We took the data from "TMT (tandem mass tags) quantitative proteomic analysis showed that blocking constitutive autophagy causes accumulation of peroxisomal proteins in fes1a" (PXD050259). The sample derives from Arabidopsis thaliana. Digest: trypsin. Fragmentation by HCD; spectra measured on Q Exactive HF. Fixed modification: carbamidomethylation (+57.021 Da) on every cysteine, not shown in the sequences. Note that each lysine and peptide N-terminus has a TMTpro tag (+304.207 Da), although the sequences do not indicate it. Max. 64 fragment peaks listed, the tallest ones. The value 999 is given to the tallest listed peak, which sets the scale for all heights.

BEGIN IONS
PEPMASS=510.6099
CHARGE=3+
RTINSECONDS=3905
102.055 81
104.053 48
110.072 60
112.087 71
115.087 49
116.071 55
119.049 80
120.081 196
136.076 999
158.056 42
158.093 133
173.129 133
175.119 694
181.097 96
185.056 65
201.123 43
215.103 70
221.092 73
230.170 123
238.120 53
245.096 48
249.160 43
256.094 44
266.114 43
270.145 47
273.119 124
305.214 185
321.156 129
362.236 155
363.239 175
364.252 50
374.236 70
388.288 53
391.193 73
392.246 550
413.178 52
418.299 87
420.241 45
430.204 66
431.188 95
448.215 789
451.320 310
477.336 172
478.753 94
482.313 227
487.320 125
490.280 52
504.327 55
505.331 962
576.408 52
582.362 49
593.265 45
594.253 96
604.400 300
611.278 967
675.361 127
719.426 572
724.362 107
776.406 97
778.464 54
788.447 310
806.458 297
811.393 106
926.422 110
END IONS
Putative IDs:
#1 SLVDSLYGTDR, 0.99
Monoisotopic mass: 1528.8058 Da
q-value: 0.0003
Order not fixed by the main ion series: T9-D10
Assigned peaks:
136.076 imm. Y
611.278 y5
505.331 b2
448.215 y4
175.119 y1
719.426 b4
392.246 b1
788.447 b5-H2O
604.400 b3
806.458 b5
305.214 tag ion
477.336 a2
173.129 int SL-CO
158.093 y1-NH3
487.320 b2-H2O
273.119 y2-NH3
926.422 y8
724.362 y6
811.393 y7
594.253 y5-NH3
431.188 y4-NH3
221.092 int YG
391.193 y3
112.087 imm. R-NH3
215.103 int VD
430.204 y4-H2O
778.464 a5
576.408 a3
364.252 a1
593.265 y5-H2O
201.123 int SL